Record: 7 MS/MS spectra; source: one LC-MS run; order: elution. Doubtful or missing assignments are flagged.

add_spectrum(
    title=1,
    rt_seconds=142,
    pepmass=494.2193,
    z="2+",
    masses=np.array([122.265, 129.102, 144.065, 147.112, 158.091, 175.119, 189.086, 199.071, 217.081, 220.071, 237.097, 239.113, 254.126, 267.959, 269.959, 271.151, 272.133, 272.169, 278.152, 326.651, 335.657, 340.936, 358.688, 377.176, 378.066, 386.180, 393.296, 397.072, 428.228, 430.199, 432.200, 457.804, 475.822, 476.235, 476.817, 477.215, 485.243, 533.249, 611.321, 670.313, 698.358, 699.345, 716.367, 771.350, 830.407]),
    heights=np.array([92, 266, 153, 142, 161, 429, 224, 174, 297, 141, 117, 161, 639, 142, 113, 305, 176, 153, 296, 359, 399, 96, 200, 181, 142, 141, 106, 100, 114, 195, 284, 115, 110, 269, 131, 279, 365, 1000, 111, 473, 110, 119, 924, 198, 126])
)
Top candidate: DTTHTC(cam)PR
Est. probability: 99%
Mods: carbamidomethylation on C6
Calculated monoisotopic mass: 986.4240 Da
Matched intensity: 43%
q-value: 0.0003
Taxon: Homo sapiens
Specificity: one end was not made by the enzyme
Matched peaks:
533.249  y4
670.313  y5
175.119  y1
335.657  y5^2
326.651  y5-18^2
217.081  b2
432.200  y3
189.086  a2
771.350  y6
377.176  y6-18^2
199.071  b2-18
158.091  y1-17
239.113  internal TH
272.169  y2
386.180  y6^2

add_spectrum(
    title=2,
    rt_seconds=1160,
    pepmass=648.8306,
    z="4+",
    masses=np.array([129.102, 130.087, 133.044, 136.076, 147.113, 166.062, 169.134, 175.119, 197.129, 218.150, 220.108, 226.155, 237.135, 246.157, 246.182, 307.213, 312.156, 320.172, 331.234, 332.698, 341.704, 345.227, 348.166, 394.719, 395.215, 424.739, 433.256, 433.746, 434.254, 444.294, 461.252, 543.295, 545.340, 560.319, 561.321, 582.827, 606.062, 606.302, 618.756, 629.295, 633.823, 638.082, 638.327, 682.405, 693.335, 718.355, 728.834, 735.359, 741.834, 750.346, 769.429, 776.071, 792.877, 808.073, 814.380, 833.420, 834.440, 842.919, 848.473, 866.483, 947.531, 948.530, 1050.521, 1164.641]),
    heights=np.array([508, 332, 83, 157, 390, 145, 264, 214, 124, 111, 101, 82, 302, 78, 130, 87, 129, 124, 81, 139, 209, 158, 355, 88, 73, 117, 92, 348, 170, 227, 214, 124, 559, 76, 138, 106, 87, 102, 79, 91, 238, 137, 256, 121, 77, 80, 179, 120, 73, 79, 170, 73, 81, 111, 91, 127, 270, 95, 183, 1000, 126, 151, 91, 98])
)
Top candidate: KPVDEYK(carb)DC(cam)HLAQVPSHTVVAR
Est. probability: 75%
Matched peaks:
866.483  y8
545.340  y5
433.746  y8^2
169.134  internal PV-28
444.294  y4
175.119  y1
341.704  y6^2
848.473  y8-18
769.429  y7
345.227  y3
136.076  immonium Y
948.530  y9-17
332.698  y6-18^2
312.156  internal PVD
947.531  y9-18
197.129  internal PV
682.405  y6
424.739  y8-18^2
582.827  y11^2
1164.641  y11
814.380  b13^2
307.213  b3-18
133.044  immonium C(cam)
226.155  b2
718.355  y18^3
750.346  b12^2
246.157  y2
741.834  b12-17^2

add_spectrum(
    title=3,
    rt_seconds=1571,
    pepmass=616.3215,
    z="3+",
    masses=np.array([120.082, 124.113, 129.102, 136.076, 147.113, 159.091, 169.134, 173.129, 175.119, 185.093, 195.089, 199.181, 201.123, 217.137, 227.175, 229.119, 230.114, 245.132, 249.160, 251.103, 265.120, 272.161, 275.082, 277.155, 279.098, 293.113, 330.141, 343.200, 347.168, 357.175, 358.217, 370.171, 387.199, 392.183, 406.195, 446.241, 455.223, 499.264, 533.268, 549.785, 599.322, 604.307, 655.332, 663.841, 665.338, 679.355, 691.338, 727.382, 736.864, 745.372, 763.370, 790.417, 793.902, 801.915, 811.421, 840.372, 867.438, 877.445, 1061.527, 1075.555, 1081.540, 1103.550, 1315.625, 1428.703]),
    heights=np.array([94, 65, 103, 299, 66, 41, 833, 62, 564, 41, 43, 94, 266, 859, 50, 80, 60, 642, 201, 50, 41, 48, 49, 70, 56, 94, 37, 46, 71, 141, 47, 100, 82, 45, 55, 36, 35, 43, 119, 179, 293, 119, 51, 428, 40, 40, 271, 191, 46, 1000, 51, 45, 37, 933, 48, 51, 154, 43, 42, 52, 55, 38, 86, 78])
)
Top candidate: LMIYEVSNR(me)PSGVPDR
Est. probability: 75%
Matched peaks:
745.372  y13^2
801.915  y14^2
217.137  a2
245.132  b2
175.119  y1
663.841  y12^2
136.076  immonium Y
599.322  y11^2
201.123  internal EV-28
249.160  internal IY-28
727.382  y7
549.785  y10^2
867.438  y15^2
370.171  y3-17
293.113  internal YE
387.199  y3
229.119  internal EV
277.155  internal IY
406.195  internal IYE
1081.540  y10-17
655.332  y12-17^2
358.217  b3
736.864  y13-17^2
392.183  internal YEV
185.093  internal PS
265.120  internal YE-28
1103.550  b9-17

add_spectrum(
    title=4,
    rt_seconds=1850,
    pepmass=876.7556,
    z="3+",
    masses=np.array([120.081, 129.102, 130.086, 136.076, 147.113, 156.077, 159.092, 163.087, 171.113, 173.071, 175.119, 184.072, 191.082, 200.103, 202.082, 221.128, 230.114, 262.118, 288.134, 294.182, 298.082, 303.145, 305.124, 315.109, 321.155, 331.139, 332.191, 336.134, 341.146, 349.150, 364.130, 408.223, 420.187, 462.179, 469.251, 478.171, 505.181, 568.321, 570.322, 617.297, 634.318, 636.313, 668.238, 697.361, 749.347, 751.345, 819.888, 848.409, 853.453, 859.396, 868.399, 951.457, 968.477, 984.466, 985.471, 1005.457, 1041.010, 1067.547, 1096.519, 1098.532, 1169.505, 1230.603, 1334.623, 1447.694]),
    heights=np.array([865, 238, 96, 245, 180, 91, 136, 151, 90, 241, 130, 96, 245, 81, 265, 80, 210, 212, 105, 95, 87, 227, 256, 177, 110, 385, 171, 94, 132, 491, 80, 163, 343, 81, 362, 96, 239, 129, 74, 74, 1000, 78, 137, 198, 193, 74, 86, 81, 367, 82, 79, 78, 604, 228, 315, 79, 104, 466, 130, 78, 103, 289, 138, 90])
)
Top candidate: (carb)-GTFAQLSELHC(cam)DKLHVDPENFK
Est. probability: 85%
Mods: carbamylation on the N-terminus and carbamidomethylation on C11
Calculated monoisotopic mass: 2627.2438 Da
Matched intensity: 48%
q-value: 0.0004
Matched peaks:
634.318  y5
120.081  immonium F
349.150  b3
331.139  b3-18
420.187  b4
985.471  y8
202.082  b2
129.102  y1-18
984.466  y16^2
262.118  internal NF
749.347  y6
147.113  y1
408.223  y3
341.146  internal PEN
1096.519  y18-17^2
321.155  a3
1041.010  y17^2
130.086  y1-17
184.072  b2-18
294.182  y2
819.888  y13^2
859.396  b8-18
848.409  y7
200.103  internal AQ
617.297  y5-17

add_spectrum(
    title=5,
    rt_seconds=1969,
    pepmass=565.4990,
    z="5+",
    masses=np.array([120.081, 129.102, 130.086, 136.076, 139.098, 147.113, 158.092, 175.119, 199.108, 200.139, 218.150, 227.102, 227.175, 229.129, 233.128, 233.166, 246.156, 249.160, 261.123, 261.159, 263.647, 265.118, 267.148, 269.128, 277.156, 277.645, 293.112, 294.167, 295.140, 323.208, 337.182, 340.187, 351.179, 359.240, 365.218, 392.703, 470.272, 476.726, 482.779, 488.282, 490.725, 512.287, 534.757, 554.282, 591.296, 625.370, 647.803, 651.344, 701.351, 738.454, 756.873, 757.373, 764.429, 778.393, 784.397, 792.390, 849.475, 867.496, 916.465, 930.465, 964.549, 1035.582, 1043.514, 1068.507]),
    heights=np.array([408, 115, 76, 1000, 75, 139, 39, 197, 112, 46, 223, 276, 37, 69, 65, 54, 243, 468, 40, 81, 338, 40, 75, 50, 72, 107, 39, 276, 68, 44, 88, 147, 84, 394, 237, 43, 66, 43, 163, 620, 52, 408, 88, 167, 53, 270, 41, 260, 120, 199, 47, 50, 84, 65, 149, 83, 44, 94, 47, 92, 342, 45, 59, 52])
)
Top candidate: YLYEIARRHP(ox)YFYAPELLFFAK
Est. probability: 20%
Competing matches: YLYEIARRH(ox)PYFYAPELLFFAK (15%)
Localization is not certain.
Matched peaks for the first candidate:
136.076  immonium Y
249.160  a2
120.081  immonium F
512.287  y4
964.549  y8
227.102  internal PE
294.167  internal RH
625.370  y5
365.218  y3
218.150  y2
738.454  y6
482.779  y8^2
340.187  internal PEL
147.113  y1
129.102  y1-18
199.108  internal PE-28
867.496  y7
930.465  b14^2
261.159  internal LF
130.086  y1-17
277.156  b2
470.272  internal EIAR
1043.514  b16^2
233.166  internal LF-28
200.139  y2-18
1035.582  y9
265.118  internal YE-28
293.112  internal YE
227.175  internal LL

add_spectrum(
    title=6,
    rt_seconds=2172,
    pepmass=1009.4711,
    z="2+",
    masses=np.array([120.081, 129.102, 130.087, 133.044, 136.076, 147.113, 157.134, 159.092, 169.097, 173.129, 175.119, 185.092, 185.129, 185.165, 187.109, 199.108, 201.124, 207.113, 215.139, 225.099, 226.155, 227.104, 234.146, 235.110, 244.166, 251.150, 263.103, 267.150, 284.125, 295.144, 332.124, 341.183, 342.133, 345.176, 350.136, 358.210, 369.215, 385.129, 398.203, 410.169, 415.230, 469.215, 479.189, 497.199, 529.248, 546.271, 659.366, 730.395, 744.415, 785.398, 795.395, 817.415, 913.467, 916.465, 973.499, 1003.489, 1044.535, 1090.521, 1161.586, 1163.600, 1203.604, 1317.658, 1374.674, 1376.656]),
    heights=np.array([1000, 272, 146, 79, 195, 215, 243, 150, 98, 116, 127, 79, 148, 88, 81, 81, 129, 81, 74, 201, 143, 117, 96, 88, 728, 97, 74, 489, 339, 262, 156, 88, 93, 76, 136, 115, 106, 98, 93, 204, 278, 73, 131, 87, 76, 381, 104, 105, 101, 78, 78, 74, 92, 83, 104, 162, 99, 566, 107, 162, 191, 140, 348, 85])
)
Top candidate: FFDSFGNLSSAS(fo)AIMGNPK
Est. probability: 45%
Competing matches: FFDSFGNLSS(fo)ASAIMGNPK (40%)
Localization is not certain.
Matched peaks for the first candidate:
120.081  immonium F
244.166  y2
1090.521  y11
267.150  a2
546.271  y5
1374.674  y14
415.230  y4
129.102  y1-18
295.144  b2
157.134  internal AI-28
147.113  y1
410.169  b3
1203.604  y12
1003.489  y10
332.124  internal FDS-18
185.129  internal AI
130.087  y1-17
226.155  y2-18
1317.658  y13
350.136  internal FDS
479.189  b4-18
201.124  internal LS
173.129  internal LS-28
358.210  y3
730.395  y7
398.203  y4-17
235.110  internal SF
341.183  y3-17
497.199  b4
916.465  y9
207.113  internal SF-28
529.248  y5-17
263.103  internal FD

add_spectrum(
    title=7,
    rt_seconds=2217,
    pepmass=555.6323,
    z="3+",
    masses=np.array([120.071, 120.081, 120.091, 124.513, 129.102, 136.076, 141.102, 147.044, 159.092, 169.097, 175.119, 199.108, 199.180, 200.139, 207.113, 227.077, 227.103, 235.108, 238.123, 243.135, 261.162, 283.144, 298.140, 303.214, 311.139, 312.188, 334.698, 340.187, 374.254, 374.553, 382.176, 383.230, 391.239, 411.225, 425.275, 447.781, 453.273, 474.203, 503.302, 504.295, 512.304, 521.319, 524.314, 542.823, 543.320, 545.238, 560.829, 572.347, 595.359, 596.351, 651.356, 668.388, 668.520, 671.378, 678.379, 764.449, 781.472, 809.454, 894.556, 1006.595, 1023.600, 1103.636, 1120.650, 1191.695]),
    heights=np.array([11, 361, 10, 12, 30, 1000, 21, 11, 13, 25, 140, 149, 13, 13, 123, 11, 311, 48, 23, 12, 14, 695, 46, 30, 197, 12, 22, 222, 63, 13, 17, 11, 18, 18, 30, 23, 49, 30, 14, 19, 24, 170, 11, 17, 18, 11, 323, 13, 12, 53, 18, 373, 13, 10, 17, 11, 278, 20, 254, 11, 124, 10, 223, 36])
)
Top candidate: YFYAPELLFFAKR
Est. probability: 99%
Mods: none
Calculated monoisotopic mass: 1663.8762 Da
Matched intensity: 94%
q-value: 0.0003
Taxon: Homo sapiens
Specificity: one end was not made by the enzyme
Matched peaks:
136.076  immonium Y
283.144  a2
668.388  y5
120.081  immonium F
560.829  y9^2
227.103  internal PE
781.472  y6
894.556  y7
1120.650  y9
340.187  internal PEL
311.139  b2
521.319  y4
199.108  internal PE-28
175.119  y1
1023.600  y8
207.113  internal YA-28
374.254  y3
596.351  y10^2
453.273  internal PELL
235.108  internal YA
298.140  internal APE
1191.695  y10
474.203  b3
303.214  y2
169.097  internal AP
512.304  y8^2
447.781  y7^2
334.698  y5^2
141.102  internal AP-28
504.295  y4-17
411.225  internal APEL
651.356  y5-17
391.239  y6^2
382.176  internal FYA
261.162  y4^2
503.302  y8-18^2
200.139  internal AK
243.135  internal EL
764.449  y6-17
545.238  b4

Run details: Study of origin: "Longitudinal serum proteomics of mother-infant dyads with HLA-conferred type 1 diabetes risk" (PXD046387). The origin of the sample is Homo sapiens. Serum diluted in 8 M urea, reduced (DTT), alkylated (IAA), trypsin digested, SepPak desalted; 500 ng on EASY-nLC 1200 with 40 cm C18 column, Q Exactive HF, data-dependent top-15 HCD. Recorded for this sample: material: cord blood serum; clinical group: HLA-conferred type 1 diabetes risk; time: birth. The proteins underwent trypsin digestion. Mass spectrometer Q Exactive HF, fragmentation HCD.